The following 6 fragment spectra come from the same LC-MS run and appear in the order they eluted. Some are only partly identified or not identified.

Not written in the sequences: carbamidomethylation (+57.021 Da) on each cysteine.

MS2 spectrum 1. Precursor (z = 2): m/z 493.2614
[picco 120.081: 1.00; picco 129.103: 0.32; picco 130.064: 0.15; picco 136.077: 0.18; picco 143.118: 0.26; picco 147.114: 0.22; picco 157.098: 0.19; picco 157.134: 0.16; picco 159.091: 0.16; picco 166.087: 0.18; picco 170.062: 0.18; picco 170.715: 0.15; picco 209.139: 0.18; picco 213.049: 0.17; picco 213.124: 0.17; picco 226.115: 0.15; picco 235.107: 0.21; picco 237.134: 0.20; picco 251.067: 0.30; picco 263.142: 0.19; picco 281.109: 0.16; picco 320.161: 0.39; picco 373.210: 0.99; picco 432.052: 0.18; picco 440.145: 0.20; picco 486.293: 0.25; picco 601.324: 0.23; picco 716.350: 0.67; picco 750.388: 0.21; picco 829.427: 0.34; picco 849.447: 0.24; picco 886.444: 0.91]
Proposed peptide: VGIDDLPEK
Match confidence: near certain, 99%
Labelled peaks:
a2: 129.103
y1: 147.114
b2: 157.098
y3: 373.210
y4: 486.293
y5: 601.324
y6: 716.350
y7: 829.427
y8: 886.444

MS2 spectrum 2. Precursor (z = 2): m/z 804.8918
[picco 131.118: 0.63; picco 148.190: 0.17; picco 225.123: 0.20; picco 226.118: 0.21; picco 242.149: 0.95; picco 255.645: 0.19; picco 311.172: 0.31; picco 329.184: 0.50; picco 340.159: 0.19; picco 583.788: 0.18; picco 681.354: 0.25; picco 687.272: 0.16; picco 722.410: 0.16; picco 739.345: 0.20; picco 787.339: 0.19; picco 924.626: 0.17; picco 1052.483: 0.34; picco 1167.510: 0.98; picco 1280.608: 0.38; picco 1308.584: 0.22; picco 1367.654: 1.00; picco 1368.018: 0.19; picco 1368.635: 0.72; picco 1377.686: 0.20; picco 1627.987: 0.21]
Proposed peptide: IQSLN[Deamidated]NQEYELEK
Match confidence: likely, 80%
Other contenders: IQSLNN[Deamidated]QEYELEK - long shot, 5%
Positional isomers that this scan does not fully resolve.
Labelled peaks, taking the likeliest candidate:
b2-17: 225.123
b2: 242.149
b3-18: 311.172
b3: 329.184
y5: 681.354
y12-18(2+): 739.345
y8: 1052.483
y9: 1167.510
y10: 1280.608
y11: 1367.654

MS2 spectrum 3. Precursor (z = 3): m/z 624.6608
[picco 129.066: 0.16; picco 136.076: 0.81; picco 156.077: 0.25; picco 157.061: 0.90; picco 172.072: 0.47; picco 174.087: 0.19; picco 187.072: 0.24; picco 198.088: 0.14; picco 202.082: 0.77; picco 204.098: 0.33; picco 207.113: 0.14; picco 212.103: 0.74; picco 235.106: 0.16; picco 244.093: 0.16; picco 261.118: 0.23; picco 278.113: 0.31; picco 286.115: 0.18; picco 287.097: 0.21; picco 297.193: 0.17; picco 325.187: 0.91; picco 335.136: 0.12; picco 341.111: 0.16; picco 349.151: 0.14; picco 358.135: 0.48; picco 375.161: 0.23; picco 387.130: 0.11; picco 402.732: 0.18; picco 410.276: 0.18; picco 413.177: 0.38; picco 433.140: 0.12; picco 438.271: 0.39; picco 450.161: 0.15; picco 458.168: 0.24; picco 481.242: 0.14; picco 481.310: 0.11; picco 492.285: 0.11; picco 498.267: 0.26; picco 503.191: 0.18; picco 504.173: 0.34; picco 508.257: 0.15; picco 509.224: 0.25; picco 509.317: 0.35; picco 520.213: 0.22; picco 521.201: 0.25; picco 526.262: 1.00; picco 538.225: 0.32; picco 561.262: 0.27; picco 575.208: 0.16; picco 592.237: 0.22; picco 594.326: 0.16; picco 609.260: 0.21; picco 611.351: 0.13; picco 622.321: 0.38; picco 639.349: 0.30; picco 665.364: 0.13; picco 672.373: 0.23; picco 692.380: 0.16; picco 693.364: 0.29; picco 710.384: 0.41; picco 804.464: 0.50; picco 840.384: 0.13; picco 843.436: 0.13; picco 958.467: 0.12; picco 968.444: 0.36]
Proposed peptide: RQPVEDDQVPFSGLGVK with an M+1 precursor
Match confidence: long shot, 35%
Labelled peaks:
y8(2+): 402.732
y12-18(2+): 622.321
y8: 804.464
b7: 840.384
b8: 968.444

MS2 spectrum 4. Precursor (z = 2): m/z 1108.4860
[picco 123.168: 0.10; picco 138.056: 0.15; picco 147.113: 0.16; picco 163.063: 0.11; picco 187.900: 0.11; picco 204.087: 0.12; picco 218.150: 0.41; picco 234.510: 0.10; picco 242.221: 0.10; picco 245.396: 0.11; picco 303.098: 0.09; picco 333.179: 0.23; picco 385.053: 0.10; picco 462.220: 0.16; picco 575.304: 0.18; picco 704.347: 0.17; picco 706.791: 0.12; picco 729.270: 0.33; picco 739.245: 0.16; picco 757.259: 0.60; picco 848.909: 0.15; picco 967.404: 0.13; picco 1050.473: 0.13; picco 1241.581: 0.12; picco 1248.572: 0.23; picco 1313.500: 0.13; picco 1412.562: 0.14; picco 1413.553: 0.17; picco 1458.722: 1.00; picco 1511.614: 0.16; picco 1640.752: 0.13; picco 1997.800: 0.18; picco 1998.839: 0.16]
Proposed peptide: DAGCDTHPLGCEVVELEDAK with an M+1 precursor
Match confidence: near certain, 99%
Labelled peaks:
y1: 147.113
y2: 218.150
y3: 333.179
y4: 462.220
y5: 575.304
y6: 704.347
b13(2+): 706.791
b7-18: 739.245
b7: 757.259
y15(2+): 848.909
b9: 967.404
y19(2+): 1050.473
y11: 1248.572
b12: 1313.500
b13: 1412.562
b13+i: 1413.553
y13: 1458.722
b14: 1511.614
b18: 1997.800

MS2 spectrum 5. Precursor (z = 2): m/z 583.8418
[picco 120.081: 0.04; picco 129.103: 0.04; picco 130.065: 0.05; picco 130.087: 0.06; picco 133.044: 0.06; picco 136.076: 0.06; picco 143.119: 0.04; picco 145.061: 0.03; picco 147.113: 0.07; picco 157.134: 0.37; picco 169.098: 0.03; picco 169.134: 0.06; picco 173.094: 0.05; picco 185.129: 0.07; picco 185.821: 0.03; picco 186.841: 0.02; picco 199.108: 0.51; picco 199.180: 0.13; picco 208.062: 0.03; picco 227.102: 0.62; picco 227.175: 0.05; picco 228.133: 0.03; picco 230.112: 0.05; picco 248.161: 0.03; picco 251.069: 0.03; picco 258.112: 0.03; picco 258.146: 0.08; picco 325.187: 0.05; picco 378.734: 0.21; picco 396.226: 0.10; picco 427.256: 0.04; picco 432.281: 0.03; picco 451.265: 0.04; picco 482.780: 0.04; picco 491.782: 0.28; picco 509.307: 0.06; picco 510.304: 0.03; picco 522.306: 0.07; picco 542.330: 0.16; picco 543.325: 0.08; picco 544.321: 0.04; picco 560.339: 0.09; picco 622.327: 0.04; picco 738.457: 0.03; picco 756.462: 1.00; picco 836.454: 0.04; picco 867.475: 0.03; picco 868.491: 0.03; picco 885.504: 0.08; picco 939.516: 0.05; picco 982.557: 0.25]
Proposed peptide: ALPEPVQALTK
Match confidence: near certain, 99%
Labelled peaks:
y1-18: 129.103
y1-17: 130.087
y1: 147.113
a2: 157.134
b2: 185.129
int(PE-28): 199.108
int(PE): 227.102
int(VQ): 228.133
y2: 248.161
int(PVQ): 325.187
y7(2+): 378.734
int(PVQA): 396.226
y4: 432.281
y9-18(2+): 482.780
y9(2+): 491.782
int(PVQAL): 509.307
y5-18: 542.330
y5: 560.339
y7-18: 738.457
y7: 756.462
y8: 885.504
y9: 982.557

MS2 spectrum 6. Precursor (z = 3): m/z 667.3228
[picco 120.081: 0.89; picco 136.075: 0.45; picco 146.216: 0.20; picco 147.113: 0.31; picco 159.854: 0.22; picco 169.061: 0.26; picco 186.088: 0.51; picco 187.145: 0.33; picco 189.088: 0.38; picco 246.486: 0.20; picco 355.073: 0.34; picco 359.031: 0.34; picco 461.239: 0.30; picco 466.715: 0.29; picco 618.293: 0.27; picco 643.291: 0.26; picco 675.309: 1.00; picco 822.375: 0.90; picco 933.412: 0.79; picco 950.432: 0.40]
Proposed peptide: ANYQPYVTIQFGNNDQK
Match confidence: very likely, 90%
Labelled peaks:
immonium F: 120.081
immonium Y: 136.075
y1: 147.113
b2-17: 169.061
b2: 186.088
int(PYVT): 461.239
y8-18(2+): 466.715
y6: 675.309
y7: 822.375
y8-17: 933.412
y8: 950.432

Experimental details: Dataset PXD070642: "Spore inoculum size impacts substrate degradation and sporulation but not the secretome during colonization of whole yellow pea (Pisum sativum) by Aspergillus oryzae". The study covers Lathyrus oleraceus and Aspergillus oryzae RIB40. Aqueous extracts of colonized peas; SDC lysis, TCEP/CAA reduction-alkylation, Lys-C/trypsin digestion, C18 cleanup; nanoLC C18 85 min gradient, Orbitrap Exploris 480 DDA HCD, technical triplicates. Proteins were digested with trypsin. The data come from Orbitrap Exploris 480.